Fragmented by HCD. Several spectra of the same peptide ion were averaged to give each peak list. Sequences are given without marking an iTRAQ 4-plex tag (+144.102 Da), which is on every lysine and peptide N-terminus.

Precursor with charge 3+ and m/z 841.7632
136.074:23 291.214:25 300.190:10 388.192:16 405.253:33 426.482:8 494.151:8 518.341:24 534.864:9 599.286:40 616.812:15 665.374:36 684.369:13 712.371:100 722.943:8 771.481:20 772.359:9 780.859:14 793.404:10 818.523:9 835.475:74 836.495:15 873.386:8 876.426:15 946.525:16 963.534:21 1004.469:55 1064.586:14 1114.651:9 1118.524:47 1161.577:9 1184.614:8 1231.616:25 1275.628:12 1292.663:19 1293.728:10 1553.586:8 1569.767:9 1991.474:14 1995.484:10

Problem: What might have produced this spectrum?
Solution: ENPNIYENINNTQGIM(+15.99)LNK
Posterior probability: 99%

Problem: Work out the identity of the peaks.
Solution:
136.074  immonium Y
291.214  y1
388.192  b2
405.253  y2
518.341  y3
599.286  b4
665.374  y4
684.369  a5
712.371  b5
771.481  y6-CH4SO
835.475  y6
963.534  y7
1004.469  b7
1064.586  y8
1118.524  b8
1231.616  b9
1275.628  y10-NH3
1292.663  y10

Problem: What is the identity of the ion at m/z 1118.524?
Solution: m/z 1118.524 represents b8, namely the first 8 residues (ENPNIYEN), charge 1+.

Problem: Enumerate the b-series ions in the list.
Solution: b2, b4, b5, b7, b8 and b9.

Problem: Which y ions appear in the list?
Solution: y1, y2, y3, y4, y6, y7, y8 and y10.